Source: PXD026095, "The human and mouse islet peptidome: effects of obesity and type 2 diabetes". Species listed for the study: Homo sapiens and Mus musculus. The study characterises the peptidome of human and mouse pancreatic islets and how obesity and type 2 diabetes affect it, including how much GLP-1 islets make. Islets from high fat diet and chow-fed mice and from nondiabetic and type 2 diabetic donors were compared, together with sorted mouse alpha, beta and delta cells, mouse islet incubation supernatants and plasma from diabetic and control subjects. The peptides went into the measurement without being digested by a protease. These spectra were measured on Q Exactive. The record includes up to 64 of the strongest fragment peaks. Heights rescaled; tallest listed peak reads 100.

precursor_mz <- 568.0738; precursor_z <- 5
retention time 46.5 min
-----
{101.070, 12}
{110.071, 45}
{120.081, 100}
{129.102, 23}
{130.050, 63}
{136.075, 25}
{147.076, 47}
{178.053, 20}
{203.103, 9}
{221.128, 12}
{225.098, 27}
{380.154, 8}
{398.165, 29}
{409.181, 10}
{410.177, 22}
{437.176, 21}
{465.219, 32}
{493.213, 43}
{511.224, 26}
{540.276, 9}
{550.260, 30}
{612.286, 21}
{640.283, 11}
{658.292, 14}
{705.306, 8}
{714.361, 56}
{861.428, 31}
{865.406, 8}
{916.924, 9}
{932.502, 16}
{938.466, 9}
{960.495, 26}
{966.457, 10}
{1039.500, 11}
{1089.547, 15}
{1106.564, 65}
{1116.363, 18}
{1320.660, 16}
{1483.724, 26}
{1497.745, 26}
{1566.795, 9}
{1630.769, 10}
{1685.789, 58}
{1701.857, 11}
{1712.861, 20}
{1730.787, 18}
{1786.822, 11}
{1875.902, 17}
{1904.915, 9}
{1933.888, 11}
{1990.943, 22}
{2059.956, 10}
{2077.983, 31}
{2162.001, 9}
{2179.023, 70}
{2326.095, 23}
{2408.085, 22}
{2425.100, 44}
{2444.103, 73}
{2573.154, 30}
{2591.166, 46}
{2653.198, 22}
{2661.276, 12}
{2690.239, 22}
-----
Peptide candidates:
  HSQGTFTSDYSKYLDSRRAQDFVQ (99%)
Mass error: +4.0 ppm
Measured neutral mass: 2835.333 Da
Annotation: F immonium at 120.081, b(21)+ at 2444.103, y(18)+ at 2179.023, y(9)+ at 1106.564, y(1)-NH3+ at 130.050, y(1)+ at 147.076, b(22)+ at 2591.166, H immonium at 110.071, b(5)-H2O+ at 493.213, y(17)+ at 2077.983, b(22)-H2O+ at 2573.154, b(2)+ at 225.098, b(5)+ at 511.224, y(12)+ at 1497.745, Y immonium at 136.075, y(19)+ at 2326.095, y(16)+ at 1990.943, b(23)+ at 2690.239, b(4)+ at 410.177, y(14)+ at 1712.861, y(15)+ at 1875.902, y(9)-NH3+ at 1089.547, b(6)+ at 658.292, Q immonium at 101.070, b(6)-H2O+ at 640.283, y(17)++ at 1039.500, y(17)-H2O+ at 2059.956, y(18)-NH3+ at 2162.001, y(15)++ at 938.466